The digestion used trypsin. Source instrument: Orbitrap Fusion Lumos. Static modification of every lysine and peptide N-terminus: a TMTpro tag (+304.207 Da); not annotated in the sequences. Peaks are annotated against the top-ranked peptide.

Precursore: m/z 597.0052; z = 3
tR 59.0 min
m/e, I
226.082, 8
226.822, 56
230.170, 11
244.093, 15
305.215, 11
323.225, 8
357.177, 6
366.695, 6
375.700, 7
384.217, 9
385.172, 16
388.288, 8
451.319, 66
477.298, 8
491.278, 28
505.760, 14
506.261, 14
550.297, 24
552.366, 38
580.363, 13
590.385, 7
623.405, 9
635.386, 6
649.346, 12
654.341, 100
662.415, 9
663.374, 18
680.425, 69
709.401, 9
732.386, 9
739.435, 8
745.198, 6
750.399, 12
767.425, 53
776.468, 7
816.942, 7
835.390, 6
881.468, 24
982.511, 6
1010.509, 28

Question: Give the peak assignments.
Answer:
451.319: y1
552.366: y2
623.405: y3
680.425: y4
491.278: b2
654.341: b3
767.425: b4
881.468: b5
1010.509: b6
662.415: y4-H2O
739.435: a4
982.511: a6
226.082: internal NE-H2O
244.093: internal NE
357.177: internal LNE
305.215: cleaved tag

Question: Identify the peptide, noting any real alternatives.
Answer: GEYLNEVGATK, 99%

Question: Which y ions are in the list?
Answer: y1, y2, y3 and y4.

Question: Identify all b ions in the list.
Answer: b2, b3, b4, b5 and b6.

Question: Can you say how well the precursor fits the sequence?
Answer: The calculated m/z is 597.0044, so the error is +1.3 ppm.

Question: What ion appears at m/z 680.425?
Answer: m/z: 680.425 | Ion: y4 | Description: the last 4 residues (GATK), charge 1+